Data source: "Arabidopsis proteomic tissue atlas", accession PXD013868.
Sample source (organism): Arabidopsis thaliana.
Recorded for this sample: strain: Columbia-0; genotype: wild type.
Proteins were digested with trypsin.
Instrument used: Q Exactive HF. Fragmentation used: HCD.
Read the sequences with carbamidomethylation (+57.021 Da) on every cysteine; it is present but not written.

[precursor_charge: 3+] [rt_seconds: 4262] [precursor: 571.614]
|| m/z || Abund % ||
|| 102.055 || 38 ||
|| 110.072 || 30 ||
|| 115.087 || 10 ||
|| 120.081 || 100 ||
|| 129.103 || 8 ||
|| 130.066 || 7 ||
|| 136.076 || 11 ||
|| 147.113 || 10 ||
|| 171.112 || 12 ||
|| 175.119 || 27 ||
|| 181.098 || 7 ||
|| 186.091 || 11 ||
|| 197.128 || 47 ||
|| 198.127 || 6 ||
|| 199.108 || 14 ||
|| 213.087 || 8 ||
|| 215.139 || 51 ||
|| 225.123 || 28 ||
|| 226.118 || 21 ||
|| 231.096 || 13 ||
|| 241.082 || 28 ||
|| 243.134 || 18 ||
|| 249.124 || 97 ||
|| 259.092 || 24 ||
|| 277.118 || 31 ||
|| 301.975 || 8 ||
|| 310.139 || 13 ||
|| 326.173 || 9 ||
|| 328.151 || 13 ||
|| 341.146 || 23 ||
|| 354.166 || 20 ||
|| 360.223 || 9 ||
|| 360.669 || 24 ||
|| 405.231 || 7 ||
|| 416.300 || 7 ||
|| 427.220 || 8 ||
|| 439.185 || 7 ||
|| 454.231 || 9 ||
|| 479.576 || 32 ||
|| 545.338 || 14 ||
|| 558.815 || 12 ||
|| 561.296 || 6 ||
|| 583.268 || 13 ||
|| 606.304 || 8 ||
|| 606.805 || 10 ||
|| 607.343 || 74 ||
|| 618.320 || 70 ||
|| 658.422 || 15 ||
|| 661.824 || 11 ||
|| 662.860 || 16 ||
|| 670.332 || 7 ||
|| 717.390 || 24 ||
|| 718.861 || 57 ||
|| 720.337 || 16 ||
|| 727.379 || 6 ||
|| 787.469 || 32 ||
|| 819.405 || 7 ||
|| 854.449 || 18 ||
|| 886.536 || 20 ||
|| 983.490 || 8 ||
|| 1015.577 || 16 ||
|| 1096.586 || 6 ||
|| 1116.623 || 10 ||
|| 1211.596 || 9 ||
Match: FEPQDLEHVGGSIER (prob. 0.99)
Monoisotopic mass: 1711.8166 Da
Bond coverage: 10 of 14
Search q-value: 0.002
Stretches of unproven order: F1-E2, G11-E14
Peak identities: 102.06 imm. E; 110.07 imm. H; 120.08 imm. F; 175.12 y1+; 249.12 a2+; 277.12 b2+; 341.15 internal-PQD; 454.23 internal-PQDL; 479.58 y13+++; 561.30 y5+; 583.27 internal-PQDLE; 606.30 y11++; 606.81 y11++ isotope; 618.32 y6+; 661.82 y12-NH3++; 670.33 y12++; 717.39 y7+; 718.86 y13++; 854.45 y8+; 983.49 y9+; 1096.59 y10+; 1211.60 y11+